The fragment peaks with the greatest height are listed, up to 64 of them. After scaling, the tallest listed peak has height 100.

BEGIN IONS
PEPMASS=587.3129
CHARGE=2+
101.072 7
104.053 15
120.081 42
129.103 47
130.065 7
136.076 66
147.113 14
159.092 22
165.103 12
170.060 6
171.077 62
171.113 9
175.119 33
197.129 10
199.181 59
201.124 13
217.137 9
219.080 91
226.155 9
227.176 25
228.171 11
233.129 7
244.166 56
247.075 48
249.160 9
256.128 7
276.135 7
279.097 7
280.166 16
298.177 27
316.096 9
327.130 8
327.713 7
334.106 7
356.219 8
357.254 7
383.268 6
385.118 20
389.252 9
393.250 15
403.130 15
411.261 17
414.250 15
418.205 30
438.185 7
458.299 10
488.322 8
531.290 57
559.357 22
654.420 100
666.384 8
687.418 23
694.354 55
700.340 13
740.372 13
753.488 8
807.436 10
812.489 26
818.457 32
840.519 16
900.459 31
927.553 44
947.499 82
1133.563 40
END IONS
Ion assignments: 147.113 (y1), 244.166 (y2), 357.254 (y3), 458.299 (y4), 654.420 (y6), 327.713 (y6²⁺), 753.488 (y7), 840.519 (y8), 927.553 (y9), 247.075 (b2), 334.106 (b3), 129.103 (y1-H2O), 226.155 (y2-H2O), 316.096 (b3-H2O), 403.130 (b4-H2O), 219.080 (a2), 280.166 (internal PVT-H2O), 298.177 (internal PVT), 411.261 (internal PVTL), 104.053 (immonium M)
Suggested sequence: DMSSVPVTLPK
How sure: confident
Other contenders: -
Precursor mass error: +0.1 ppm
Cleavages seen: 8 of 10
Protein match: 40S ribosomal protein S4 (Tb11.02.1085, Q386F2)
Organism: Trypanosoma brucei

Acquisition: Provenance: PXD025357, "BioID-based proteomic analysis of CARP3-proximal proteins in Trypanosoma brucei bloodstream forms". Sample organism: Trypanosoma brucei. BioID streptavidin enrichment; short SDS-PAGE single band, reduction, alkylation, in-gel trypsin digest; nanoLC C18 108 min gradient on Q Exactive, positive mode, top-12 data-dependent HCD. Sample conditions: material: cells; time: bloodstream form. Protease for the digest: trypsin. Acquisition was done on Q Exactive. Fragment peaks have been charge-reduced to 1+ wherever their charge could be determined.